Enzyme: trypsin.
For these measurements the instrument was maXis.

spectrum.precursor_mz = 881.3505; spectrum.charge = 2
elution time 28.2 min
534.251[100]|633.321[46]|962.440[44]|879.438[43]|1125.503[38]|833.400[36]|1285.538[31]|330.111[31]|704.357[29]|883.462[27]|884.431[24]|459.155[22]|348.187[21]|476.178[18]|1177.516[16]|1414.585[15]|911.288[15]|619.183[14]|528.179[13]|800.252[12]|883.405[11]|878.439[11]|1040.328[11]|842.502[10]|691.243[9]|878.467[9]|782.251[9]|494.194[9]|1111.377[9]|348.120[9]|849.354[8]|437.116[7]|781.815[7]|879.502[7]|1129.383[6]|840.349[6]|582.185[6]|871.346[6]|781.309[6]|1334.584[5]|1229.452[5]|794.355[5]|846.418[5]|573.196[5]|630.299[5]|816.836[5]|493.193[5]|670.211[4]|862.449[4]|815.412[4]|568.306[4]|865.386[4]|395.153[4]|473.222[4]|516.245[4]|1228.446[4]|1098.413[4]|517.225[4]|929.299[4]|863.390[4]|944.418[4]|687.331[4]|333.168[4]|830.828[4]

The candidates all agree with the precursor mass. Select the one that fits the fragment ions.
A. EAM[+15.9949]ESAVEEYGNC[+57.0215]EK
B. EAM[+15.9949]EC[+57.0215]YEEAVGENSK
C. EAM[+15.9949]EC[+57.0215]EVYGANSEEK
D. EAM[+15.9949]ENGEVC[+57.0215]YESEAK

The answer is EAM[+15.9949]EC[+57.0215]YEEAVGENSK, option B.

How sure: very high
Peak annotations: y(5) (534.251), y(6) (633.321), y(9) (962.440), y(10) (1125.503), y(8) (833.400), y(11) (1285.538), b(3)-18 (330.111), y(7) (704.357), b(4)-18 (459.155), y(3) (348.187), y(12) (1414.585), b(7)-18 (911.288), b(5)-18 (619.183), b(6) (800.252), b(8)-18 (1040.328), b(6)-18 (782.251), b(9)-18 (1111.377), b(3) (348.120), prec-64(2+) (849.354), int. M[+15.9949]EC[+57.0215] (437.116), y(13)(2+) M+1 (781.815), b(9) (1129.383), int. EC[+57.0215]YE (582.185), y(13)(2+) (781.309), b(10) M+1 (1229.452), b(5)-64 (573.196), y(14)(2+) (816.836), int. YEEA (493.193), y(5)-18 (516.245), b(10) (1228.446), y(5)-17 (517.225), b(7) (929.299), y(7)-17 (687.331)